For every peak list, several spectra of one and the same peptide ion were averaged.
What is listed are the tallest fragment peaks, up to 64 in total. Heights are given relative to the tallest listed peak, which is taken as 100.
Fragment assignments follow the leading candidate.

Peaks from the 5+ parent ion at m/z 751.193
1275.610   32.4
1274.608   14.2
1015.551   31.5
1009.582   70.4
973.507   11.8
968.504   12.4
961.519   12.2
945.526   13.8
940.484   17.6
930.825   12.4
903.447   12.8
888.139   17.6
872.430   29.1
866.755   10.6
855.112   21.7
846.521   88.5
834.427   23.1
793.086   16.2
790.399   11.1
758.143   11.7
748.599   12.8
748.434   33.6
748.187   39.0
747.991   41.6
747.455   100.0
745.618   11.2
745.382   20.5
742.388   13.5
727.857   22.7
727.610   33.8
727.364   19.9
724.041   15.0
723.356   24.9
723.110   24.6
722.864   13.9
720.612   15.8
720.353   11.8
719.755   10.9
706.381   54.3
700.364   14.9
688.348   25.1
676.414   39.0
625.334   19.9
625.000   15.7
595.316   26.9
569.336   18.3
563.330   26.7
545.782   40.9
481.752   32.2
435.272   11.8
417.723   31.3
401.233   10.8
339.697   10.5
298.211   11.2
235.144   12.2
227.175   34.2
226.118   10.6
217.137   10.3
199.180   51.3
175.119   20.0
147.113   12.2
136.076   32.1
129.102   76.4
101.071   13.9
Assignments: 747.455 is y6 | 846.521 is y7 | 1009.582 is y8 | 706.381 is b6 | 199.180 is int(IL-CO) | 545.782 is b9++ | 676.414 is y5 | 227.175 is int(IL) | 481.752 is b8++ | 136.076 is imm(Y) | 417.723 is b7++ | 872.430 is b23+++ | 595.316 is b10++ | 563.330 is y4 | 688.348 is b12++ | 855.112 is y22+++ | 175.119 is y1 | 625.334 is b16+++ isotope | 940.484 is y16++ | 888.139 is y23+++ | 793.086 is y20+++ | 625.000 is b16+++ | 724.041 is b19+++ | 700.364 is b18+++ | 101.071 is imm(Q) | 930.825 is y24+++ | 973.507 is y25+++ | 435.272 is y3 | 401.233 is b3 | 217.137 is a2
Peptide candidates: {"MLRPAHQQQVADILRDPEASENDKYVALQFLR": "near certain"}
Modified residues: none | Theoretical neutral mass: 3750.9264 Da | Intensity explained: 57% | Protein: Fumarate hydratase class I, aerobic (fumA, P0AC33) | Species: Escherichia coli

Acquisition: Sample from Escherichia coli. Peptide fragmentation: HCD.